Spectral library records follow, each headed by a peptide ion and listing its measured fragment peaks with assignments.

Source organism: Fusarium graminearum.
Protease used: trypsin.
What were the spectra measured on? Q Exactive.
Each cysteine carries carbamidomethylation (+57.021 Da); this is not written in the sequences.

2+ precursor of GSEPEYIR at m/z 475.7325
mz 70.066 abund 40 <imm(P)>
mz 84.045 abund 19 <imm(E-18)>
mz 84.082 abund 11
mz 86.097 abund 23 <imm(L/I)>
mz 99.056 abund 16
mz 102.056 abund 85 <imm(E)>
mz 110.072 abund 20
mz 117.066 abund 14 <a2>
mz 120.081 abund 38
mz 127.051 abund 36 <b2-18>
mz 129.103 abund 22
mz 130.050 abund 9
mz 130.087 abund 6
mz 145.061 abund 15 <b2>
mz 147.114 abund 7
mz 175.120 abund 27 <y1>
mz 199.072 abund 9
mz 199.108 abund 9 <int(EP-28)>
mz 209.093 abund 11 <int(EP-18)>
mz 209.140 abund 14
mz 217.099 abund 6
mz 227.104 abund 17 <int(EP)>
mz 228.099 abund 7
mz 237.135 abund 10
mz 256.094 abund 20 <b3-18>
mz 261.156 abund 8
mz 262.120 abund 6
mz 288.204 abund 12 <y2>
mz 338.135 abund 6
mz 339.185 abund 53 <y5^2>
mz 377.205 abund 6
mz 390.166 abund 8 <int(PEY)>
mz 451.268 abund 35 <y3>
mz 464.263 abund 8
mz 562.303 abund 8 <y4-18>
mz 577.347 abund 8
mz 580.311 abund 29 <y4>
mz 677.363 abund 100 <y5>
mz 689.385 abund 6
mz 806.406 abund 6 <y6>
Probability: 99%

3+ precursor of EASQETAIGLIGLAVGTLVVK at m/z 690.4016
mz 143.118 abund 14 <int(IG-28)>
mz 147.113 abund 13 <y1>
mz 171.113 abund 20 <int(IG)>
mz 242.151 abund 13 <int(AIG)>
mz 246.182 abund 24 <y2>
mz 254.151 abund 20 <int(GTL-18)>
mz 272.159 abund 9 <int(GTL)>
mz 341.219 abund 17 <int(GLIG)>
mz 345.141 abund 11 <int(SQE)>
mz 345.250 abund 15 <y3>
mz 355.236 abund 9 <int(AIGL)>
mz 371.229 abund 21 <int(VGTL)>
mz 444.210 abund 16
mz 470.299 abund 21 <y10-17^2>
mz 559.382 abund 22 <y5>
mz 594.359 abund 10
mz 598.390 abund 9 <y6-18>
mz 610.245 abund 9
mz 616.404 abund 91 <y6>
mz 681.287 abund 22
mz 693.435 abund 10
mz 699.296 abund 27 <b7-18>
mz 701.349 abund 12
mz 715.473 abund 80 <y7>
mz 717.307 abund 21 <b7>
mz 786.510 abund 100 <y8>
mz 812.214 abund 9
mz 812.377 abund 15 <b8-18>
mz 830.398 abund 16 <b8>
mz 869.401 abund 37 <b9-18>
mz 887.406 abund 47 <b9>
mz 899.592 abund 21 <y9>
mz 956.620 abund 98 <y10>
mz 982.483 abund 22 <b10-18>
mz 1000.496 abund 39 <b10>
mz 1011.294 abund 10
mz 1069.707 abund 19 <y11>
mz 1170.608 abund 18 <b12>
mz 1171.592 abund 11
mz 1612.134 abund 11
Probability: 99%

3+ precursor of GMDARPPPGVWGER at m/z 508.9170
mz 113.072 abund 100
mz 120.081 abund 21
mz 129.102 abund 14
mz 132.081 abund 8
mz 136.076 abund 10
mz 159.092 abund 21 <imm(W)>
mz 161.074 abund 28 <a2>
mz 175.120 abund 26 <y1>
mz 178.053 abund 17
mz 187.145 abund 23
mz 189.069 abund 8 <b2>
mz 199.181 abund 9
mz 206.101 abund 13
mz 215.140 abund 11
mz 228.146 abund 14 <int(AR)>
mz 251.122 abund 19
mz 265.622 abund 16 <y4-17^2>
mz 314.648 abund 26 <b6^2>
mz 326.148 abund 9
mz 343.173 abund 11 <y3-18>
mz 361.185 abund 28 <y3>
mz 449.234 abund 14 <y8^2>
mz 497.763 abund 9 <y9^2>
mz 531.237 abund 16 <b5>
mz 547.264 abund 56 <y4>
mz 611.330 abund 35 <y11^2>
mz 668.844 abund 83 <y12^2>
mz 673.393 abund 9
mz 688.359 abund 8
mz 703.352 abund 23 <y6>
mz 737.388 abund 13
mz 800.409 abund 37 <y7>
mz 801.438 abund 9
mz 879.411 abund 28 <b9>
mz 897.461 abund 9 <y8>
mz 950.483 abund 8
mz 994.509 abund 32 <y9>
mz 1258.173 abund 9
mz 1338.384 abund 8
mz 1531.164 abund 8
Probability: 99%

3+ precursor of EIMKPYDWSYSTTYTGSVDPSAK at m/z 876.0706
mz 185.092 abund 7 <int(PS)>
mz 215.140 abund 14 <a2>
mz 218.150 abund 6 <y2>
mz 223.108 abund 5 <int(SY-28)>
mz 237.124 abund 7 <int(TY-28)>
mz 243.135 abund 12 <b2>
mz 251.103 abund 5 <int(SY)>
mz 254.114 abund 5
mz 256.130 abund 4 <int(PSA)>
mz 260.143 abund 11 <int(MK)>
mz 265.118 abund 5 <int(TY)>
mz 272.125 abund 4
mz 305.182 abund 7 <y3>
mz 320.124 abund 4
mz 376.151 abund 11 <int(PYD)>
mz 384.225 abund 7 <y4-18>
mz 402.236 abund 100 <y4>
mz 517.263 abund 13 <y5>
mz 562.230 abund 6 <int(PYDW)>
mz 616.334 abund 5 <y6>
mz 649.259 abund 4 <int(PYDWS)>
mz 703.366 abund 10 <y7>
mz 760.386 abund 41 <y8>
mz 777.362 abund 4
mz 859.403 abund 5 <b7-18>
mz 861.434 abund 48 <y9>
mz 940.427 abund 4
mz 1003.457 abund 6
mz 1006.489 abund 4 <y10-18>
mz 1024.496 abund 28 <y10>
mz 1027.473 abund 4
mz 1045.487 abund 4 <b8-18>
mz 1063.489 abund 6 <b8>
mz 1114.508 abund 4
mz 1125.547 abund 13 <y11>
mz 1132.517 abund 15 <b9-18>
mz 1150.530 abund 12 <b9>
mz 1173.543 abund 8
mz 1226.596 abund 8 <y12>
mz 1313.618 abund 10 <y13>
Probability: 99%